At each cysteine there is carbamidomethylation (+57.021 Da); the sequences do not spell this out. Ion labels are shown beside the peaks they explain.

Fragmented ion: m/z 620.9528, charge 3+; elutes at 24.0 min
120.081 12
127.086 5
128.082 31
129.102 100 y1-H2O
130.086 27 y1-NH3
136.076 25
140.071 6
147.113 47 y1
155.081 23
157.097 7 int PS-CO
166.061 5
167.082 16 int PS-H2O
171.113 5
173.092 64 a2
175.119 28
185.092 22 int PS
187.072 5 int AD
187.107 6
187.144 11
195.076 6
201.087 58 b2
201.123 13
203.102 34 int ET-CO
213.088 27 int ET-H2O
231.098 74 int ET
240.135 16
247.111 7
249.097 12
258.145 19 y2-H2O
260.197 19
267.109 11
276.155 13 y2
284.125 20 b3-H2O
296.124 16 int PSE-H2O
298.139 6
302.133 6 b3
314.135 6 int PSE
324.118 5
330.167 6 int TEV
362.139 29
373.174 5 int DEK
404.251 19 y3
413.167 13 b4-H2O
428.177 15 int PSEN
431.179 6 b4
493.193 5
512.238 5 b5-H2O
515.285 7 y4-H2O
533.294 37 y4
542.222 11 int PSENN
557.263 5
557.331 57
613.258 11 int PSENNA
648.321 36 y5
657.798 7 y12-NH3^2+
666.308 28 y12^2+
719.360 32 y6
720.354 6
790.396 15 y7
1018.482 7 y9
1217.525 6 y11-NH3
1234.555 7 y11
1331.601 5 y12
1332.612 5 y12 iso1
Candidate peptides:
* AETEVPSENNAADEKEK - 99%
Elemental formula: C75H121N21O34
Monoisotopic mass: 1859.8385 Da
Intensity explained: 70%
Cleavages seen: 13 of 16
Protein: Peptidyl-prolyl cis-trans isomerase (TDE_2287, Q73KD1)
Location: 28-44
Taxon: Treponema denticola
Order not fixed by the main ion series: A1-E2, S7-E8

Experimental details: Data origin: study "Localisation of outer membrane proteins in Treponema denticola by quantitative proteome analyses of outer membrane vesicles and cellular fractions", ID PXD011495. Organism: Treponema denticola ATCC 35405. SDS-PAGE for 6 min, in-gel trypsin digestion, Orbitrap (Q Exactive) LC-MS/MS, label-free quantification with MaxQuant. Protease used: trypsin. Which instrument? Q Exactive.